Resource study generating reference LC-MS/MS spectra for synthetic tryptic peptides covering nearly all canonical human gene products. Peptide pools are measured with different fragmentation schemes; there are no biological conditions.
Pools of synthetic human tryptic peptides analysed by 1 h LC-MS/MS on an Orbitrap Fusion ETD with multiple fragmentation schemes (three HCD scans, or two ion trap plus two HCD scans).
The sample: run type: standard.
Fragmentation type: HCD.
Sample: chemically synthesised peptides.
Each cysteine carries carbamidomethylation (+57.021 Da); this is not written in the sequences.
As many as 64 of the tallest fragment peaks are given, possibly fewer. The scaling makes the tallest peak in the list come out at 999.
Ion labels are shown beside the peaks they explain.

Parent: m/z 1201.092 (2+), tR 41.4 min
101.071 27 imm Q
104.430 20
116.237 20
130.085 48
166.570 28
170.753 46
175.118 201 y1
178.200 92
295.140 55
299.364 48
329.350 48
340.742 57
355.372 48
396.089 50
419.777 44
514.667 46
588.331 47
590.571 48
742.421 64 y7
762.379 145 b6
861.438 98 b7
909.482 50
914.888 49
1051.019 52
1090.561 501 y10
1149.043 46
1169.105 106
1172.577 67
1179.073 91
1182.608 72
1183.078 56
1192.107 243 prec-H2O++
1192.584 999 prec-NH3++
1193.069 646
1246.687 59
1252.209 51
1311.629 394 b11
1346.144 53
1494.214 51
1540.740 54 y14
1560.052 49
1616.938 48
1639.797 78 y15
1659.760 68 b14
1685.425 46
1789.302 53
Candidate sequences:
1. RLYEAEVFSTDFSNPSIAQAR, 90%
PTMs: none
Chemical formula: C106H161N29O35
Monoisotopic mass: 2400.1710 Da
Backbone bonds with an ion: 5 of 20
Measured neutral mass: 2400.169 Da